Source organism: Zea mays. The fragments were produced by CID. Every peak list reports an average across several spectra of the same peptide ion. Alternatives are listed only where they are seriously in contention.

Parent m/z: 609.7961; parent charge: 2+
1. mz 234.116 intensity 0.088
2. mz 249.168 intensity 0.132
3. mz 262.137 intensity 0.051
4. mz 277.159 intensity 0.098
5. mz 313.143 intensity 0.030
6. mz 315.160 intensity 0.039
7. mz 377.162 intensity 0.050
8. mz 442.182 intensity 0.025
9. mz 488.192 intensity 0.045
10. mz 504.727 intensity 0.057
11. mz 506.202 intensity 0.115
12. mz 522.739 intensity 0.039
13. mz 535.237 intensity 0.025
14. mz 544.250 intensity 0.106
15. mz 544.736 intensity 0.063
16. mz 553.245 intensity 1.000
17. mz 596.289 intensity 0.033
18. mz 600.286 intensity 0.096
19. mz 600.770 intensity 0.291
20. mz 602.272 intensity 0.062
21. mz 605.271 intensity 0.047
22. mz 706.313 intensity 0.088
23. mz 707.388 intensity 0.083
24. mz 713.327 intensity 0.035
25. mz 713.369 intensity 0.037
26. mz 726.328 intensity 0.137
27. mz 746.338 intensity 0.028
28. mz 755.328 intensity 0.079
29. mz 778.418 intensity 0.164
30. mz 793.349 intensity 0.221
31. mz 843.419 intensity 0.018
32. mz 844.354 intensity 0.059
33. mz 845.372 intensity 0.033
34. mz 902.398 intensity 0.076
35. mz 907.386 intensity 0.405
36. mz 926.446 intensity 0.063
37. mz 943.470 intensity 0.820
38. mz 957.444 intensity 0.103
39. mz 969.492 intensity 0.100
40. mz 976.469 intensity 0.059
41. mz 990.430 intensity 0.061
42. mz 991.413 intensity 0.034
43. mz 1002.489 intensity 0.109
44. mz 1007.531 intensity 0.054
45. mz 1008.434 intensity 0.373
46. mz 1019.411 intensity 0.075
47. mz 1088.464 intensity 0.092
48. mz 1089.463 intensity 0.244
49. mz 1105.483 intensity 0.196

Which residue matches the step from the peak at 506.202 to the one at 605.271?
The distance between the peaks is 99.069, which fits the residue mass of valine (V), 99.068.

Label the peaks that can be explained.
262.14 [y2+ +DK]; 377.16 [y3+ +D]; 506.20 [y4+ +E]; 605.27 [y5+ +V]; 706.31 [y6+ +T]; 793.35 [y7+ +S]; 907.39 [y8+ +N]; 1008.43 [y9+ +T]; 504.73 [y9++]; 1105.48 [y10+ +P]; 553.25 [y10++]; 713.37 [b7+]; 957.44 [b9+ +ED]; 488.19 [y4-H2O+]; 990.43 [y9-H2O+]; 991.41 [y9-NH3+]; 1088.46 [y10-NH3+]; 544.25 [y10-H2O++]; 544.74 [y10-NH3++]; 596.29 [b6-H2O+]; 313.14 [PTN internal]; 600.29 [PTNSTV internal]

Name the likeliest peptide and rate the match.
LPTNSTVEDDK (99%)

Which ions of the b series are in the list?
b7 and b9.

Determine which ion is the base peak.
The peak at m/z 553.245 comes from y10++, that is, the last 10 residues (PTNSTVEDDK), charge 2+.

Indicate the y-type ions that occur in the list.
y2, y3, y4, y5, y6, y7, y8, y9 and y10.